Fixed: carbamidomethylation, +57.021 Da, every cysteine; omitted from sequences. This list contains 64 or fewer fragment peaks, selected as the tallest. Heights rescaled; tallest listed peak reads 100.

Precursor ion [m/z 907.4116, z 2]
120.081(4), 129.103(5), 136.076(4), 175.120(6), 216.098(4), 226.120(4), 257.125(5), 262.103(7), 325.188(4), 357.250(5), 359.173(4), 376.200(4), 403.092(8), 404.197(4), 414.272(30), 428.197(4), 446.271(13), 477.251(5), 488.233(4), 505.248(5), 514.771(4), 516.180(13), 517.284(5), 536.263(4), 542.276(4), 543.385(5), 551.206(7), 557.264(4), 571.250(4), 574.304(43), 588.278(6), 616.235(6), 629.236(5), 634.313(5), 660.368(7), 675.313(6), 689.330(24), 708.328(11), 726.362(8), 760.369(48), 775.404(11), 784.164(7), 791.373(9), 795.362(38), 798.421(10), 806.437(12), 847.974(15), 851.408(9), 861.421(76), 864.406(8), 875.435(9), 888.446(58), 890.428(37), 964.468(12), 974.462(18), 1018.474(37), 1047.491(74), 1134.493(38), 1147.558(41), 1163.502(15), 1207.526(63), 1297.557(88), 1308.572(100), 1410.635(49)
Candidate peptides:
1. AGGAFLYDEDDVDATVR: 90%
Error: -4.4 ppm
Matched intensity: 26%
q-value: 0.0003
Measured neutral mass: 1812.809 Da
Explained peaks: imm. F 120.081, imm. Y 136.076, y1+ 175.120, b4+ 257.125, a5+ 376.200, b5+ 404.197, y4+ 446.271, b6+ 517.284, y6+ 660.368, y7+ 775.404, b8+ 795.362, y8+ 890.428, y10+ 1134.493, y11+ 1297.557, y12+ 1410.635
Likely interfering peptide: AATNFTCWTADCPAVK/2 at m/z 906.91, with y4+ 414.272, y5+ 574.304, y6+ 689.330, y7+ 760.369, y8+ 861.421, y9+ 1047.491, y10+ 1207.526, y11+ 1308.572

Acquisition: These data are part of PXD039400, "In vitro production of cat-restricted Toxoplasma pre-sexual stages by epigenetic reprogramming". The study's record names Homo sapiens and Toxoplasma gondii RH. Proteolytic enzyme: trypsin. Tandem mass spectra were obtained on Q Exactive HF.